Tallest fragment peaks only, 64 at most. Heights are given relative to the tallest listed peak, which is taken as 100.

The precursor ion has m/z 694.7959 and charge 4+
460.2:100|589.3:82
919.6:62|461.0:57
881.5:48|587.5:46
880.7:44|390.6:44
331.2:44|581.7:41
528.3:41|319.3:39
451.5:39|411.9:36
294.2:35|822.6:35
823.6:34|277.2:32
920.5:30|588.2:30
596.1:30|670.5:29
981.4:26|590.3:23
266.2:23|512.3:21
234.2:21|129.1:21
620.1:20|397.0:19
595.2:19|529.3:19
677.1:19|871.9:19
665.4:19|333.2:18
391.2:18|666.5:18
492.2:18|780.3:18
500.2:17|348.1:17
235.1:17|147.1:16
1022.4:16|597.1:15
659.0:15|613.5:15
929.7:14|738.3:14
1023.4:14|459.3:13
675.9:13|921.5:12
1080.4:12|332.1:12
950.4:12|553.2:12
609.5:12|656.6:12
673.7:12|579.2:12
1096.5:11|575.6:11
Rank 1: HRPHHNGADGHES[+79.9663]DDDPPEHKPSK [secure, 99%]
Mass error: +0.3 ppm | Taxon: Mus musculus
Identified fragments: {"y1-H2O": 129.1, "y1": 147.1, "y2": 234.2, "a2": 266.2, "b2-NH3": 277.2, "b2": 294.2, "y3": 331.2, "b5++": 333.2, "b3": 391.2, "y7++": 411.9, "y4": 459.3, "y8++": 460.2, "b4": 528.3, "b4 isotope": 529.3, "b15+++": 581.7, "b5": 665.4, "parent-H3PO4++++": 670.5, "y7": 822.6, "b15++": 871.9, "y23+++ or b16-H3PO4++": 880.7, "y8": 919.6, "y8 isotope": 920.5, "b16++": 929.7, "y18-H3PO4++": 950.4, "b9": 1022.4}

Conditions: Sampled organism(s): Mus musculus. Run on Orbitrap Fusion Lumos. MS2 resolution: low (0.5 m/z tolerance).